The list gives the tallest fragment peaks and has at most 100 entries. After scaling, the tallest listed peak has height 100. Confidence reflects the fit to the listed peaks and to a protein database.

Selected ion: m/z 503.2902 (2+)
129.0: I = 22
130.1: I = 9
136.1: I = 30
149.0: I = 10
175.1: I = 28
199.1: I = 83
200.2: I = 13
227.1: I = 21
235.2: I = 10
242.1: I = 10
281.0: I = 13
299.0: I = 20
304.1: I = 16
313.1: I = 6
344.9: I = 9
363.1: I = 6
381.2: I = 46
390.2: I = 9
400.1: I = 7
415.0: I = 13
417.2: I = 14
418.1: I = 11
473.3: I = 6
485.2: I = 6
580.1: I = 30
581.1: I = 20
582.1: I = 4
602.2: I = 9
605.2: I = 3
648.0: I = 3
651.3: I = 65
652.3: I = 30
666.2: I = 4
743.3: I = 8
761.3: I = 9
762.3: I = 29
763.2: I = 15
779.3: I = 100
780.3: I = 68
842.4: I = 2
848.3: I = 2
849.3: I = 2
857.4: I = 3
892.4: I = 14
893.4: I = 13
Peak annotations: [(175.1, "y(1) +R"), (304.1, "y(2) +E"), (417.2, "y(3) +L"), (580.1, "y(4) +Y"), (651.3, "y(5) +A"), (779.3, "y(6) +Q"), (390.2, "y(6)²⁺"), (892.4, "y(7) +L"), (227.1, "b(2) +LL"), (400.1, "y(3)-NH3"), (761.3, "y(6)-H2O"), (381.2, "y(6)-H2O²⁺"), (199.1, "a(2)"), (136.1, "Y immonium"), (652.3, "y(5) 13C")]
Top hit: LLQAYLER - 99%
PTMs: none | Precursor mass error: +0.4 ppm | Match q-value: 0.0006 | Precursor neutral mass: 1004.566 Da

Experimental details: The sample derives from Xenopus laevis. Sample details: material: egg extract; extract: biotinylated H3.3 N-terminal tail peptide pull-down, streptavidin beads. Proteins were cut into peptides with trypsin. Tandem mass spectra were obtained on Orbitrap Fusion by means of HCD fragmentation. MS2 resolution: low (0.5 m/z tolerance).